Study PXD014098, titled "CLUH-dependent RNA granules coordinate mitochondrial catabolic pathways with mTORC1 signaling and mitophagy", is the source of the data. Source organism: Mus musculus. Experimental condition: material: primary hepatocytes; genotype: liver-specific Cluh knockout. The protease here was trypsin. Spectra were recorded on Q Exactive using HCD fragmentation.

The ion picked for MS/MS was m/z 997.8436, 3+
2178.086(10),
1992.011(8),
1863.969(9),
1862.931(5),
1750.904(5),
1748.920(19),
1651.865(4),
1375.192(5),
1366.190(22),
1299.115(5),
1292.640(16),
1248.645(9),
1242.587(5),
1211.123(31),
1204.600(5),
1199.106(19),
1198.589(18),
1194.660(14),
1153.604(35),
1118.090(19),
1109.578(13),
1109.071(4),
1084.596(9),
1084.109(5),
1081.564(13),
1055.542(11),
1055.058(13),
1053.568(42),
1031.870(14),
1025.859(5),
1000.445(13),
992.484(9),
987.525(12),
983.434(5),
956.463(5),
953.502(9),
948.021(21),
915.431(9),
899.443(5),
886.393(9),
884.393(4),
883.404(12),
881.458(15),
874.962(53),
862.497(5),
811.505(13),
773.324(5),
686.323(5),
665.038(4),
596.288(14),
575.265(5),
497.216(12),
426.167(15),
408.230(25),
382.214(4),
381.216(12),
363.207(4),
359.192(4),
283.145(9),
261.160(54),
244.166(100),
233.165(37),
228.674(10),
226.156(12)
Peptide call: IFFYDAENPPGSEVLRIQNILSEDPK
How sure: probable
Alternative assignments: none found
Modified residues: none
Monoisotopic mass: 2990.5026 Da
Backbone bonds with an ion: 11 of 25
From protein: Serum paraoxonase/arylesterase 1 (Pon1, P52430)
Position in protein: 291-316
Organism: Mus musculus
Measured neutral mass: 2990.509 Da
Order not shown by the fragments: I1-F2, P10-L21, S22-E23, P25-K26
Interpreted peaks: y2 244.166, y3 359.192, y5 575.265, y17²⁺ 948.021, y19²⁺ 1053.568, y20²⁺ 1118.090, y21²⁺ 1153.604, y22²⁺ 1211.123, y23²⁺ 1292.640, y24²⁺ 1366.190, b2 261.160, b3 408.230, b5 686.323, b7 886.393, b8 1000.445, y2-H2O 226.156, y20-H2O²⁺ 1109.071, y20-NH3²⁺ 1109.578, a2 233.165, int(FYD) 426.167